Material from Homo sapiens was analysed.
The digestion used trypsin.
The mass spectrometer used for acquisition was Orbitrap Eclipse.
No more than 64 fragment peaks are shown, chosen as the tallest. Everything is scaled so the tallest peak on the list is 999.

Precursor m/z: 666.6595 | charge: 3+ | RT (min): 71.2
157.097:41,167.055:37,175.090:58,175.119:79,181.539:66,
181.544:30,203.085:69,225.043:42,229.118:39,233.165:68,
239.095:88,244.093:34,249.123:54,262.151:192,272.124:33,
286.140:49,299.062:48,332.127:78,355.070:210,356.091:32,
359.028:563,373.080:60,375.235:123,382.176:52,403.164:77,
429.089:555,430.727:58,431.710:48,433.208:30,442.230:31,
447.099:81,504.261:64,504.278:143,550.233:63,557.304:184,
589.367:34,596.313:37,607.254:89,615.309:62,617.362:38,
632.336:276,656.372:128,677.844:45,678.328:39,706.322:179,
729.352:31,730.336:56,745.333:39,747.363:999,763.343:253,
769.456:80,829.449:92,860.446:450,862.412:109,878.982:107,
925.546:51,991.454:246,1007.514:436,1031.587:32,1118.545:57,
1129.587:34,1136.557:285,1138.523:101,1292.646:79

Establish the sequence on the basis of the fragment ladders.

A precursor at m/z 666.6595 with charge 3+ means a neutral mass of 1996.957 Da.

y series read C-terminus first; origin at water plus a proton (19.018):
y1 175.119: +156.101 = R
y2 262.151: +87.032 = S
y3 375.235: +113.084 = L/I
y4 504.278: +129.043 = E
y5 632.336: +128.058 = Q
y6 747.363: +115.027 = D
y7 860.446: +113.083 = L/I
y8 1007.514: +147.068 = F
y9 1136.557: +129.043 = E
y? 1292.646: +156.089 = perhaps R, or G + V (order unknown)
What remains between the final y ion and the whole peptide (MH+)? 705.32 = a gap, not read here

The b series is read from the N-terminus and starts from a proton (1.007):
b2 203.085: +202.078 = perhaps A + M, or D + S, or T + T (order unknown)
b3 332.127: +129.042 = E
b4 403.164: +71.037 = A
b5 550.233: +147.069 = F
b6 607.254: +57.021 = G
b7 706.322: +99.068 = V
b8 763.343: +57.021 = G
b9 862.412: +99.069 = V
b10 991.454: +129.042 = E
b11 1138.523: +147.069 = F

What the steps support is <gap 202.078>EAFGVGVEFLDQELSR; they leave the rest open. Any L could be I.

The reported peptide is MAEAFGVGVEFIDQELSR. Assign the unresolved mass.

202.078 Da is MA, whose residues add up to 202.078.
Whole peptide: calculated 1996.956 Da, measured 1996.957.

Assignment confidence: 99%
Ion assignments:
157.10,internal GV
175.09,a2
175.12,y1
203.09,b2
229.12,internal VE
244.09,internal DQ
262.15,y2
272.12,internal AEA
286.14,internal GVE
332.13,b3
375.24,y3
403.16,b4
430.73,y7++
433.21,internal GVEF
504.26,y8++
504.28,y4
550.23,b5
607.25,b6
615.31,y5-NH3
632.34,y5
678.33,a7
706.32,b7
729.35,y6-H2O
730.34,y6-NH3
745.33,b8-H2O
747.36,y6
763.34,b8
860.45,y7
862.41,b9
991.45,b10
1007.51,y8
1118.55,y9-H2O
1136.56,y9
1138.52,b11
1292.65,y11